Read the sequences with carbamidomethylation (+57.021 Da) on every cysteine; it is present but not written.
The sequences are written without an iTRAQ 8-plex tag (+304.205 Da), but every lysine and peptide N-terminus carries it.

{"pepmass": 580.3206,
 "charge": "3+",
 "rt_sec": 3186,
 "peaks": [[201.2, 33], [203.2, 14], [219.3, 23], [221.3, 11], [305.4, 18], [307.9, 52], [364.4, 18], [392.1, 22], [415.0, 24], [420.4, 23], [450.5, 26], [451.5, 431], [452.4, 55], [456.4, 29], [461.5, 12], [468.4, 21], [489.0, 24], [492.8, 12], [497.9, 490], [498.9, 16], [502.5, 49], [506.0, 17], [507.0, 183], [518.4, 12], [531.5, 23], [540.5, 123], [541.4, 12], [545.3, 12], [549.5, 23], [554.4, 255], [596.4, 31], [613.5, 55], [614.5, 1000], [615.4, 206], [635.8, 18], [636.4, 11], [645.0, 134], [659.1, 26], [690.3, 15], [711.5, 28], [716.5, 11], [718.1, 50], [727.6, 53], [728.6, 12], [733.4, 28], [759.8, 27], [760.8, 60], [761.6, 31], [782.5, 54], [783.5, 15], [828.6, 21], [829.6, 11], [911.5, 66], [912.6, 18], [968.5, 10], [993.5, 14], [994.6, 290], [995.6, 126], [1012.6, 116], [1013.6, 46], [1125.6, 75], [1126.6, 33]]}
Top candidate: YQDAETLYK
Assignment confidence: very strong
Alternatives: none close
Formula: C65[13C]14H123N17[15N]2O24 | Bond coverage: 7 of 8 | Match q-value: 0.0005 | Protein match: Kinesin light chain (Klc2, A0A8I5Y868) | Location: 452-460 | Order not fixed by the main ion series: Q2-D3
Identified fragments: 451.5: y1 | 614.5: y2 | 307.9: y2^2 | 727.6: y3 | 828.6: y4 | 415.0: y4^2 | 468.4: b1 | 711.5: b3 | 782.5: b4 | 911.5: b5 | 456.4: b5^2 | 1012.6: b6 | 507.0: b6^2 | 1125.6: b7 | 645.0: b8^2 | 994.6: b6-H2O | 497.9: b6-H2O^2 | 554.4: b7-H2O^2 | 452.4: y1 iso1 | 615.4: y2 iso1 | 728.6: y3 iso1 | 783.5: b4 iso1 | 829.6: y4 iso1 | 912.6: b5 iso1 | 995.6: b6-H2O iso1 | 1013.6: b6 iso1

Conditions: The sample was sourced from Rattus rattus. Proteins were proteolysed with trypsin. The peptide ions were fragmented by CID; the mass spectrometer was LTQ Orbitrap Velos. MS2 resolution: low (0.5 m/z tolerance).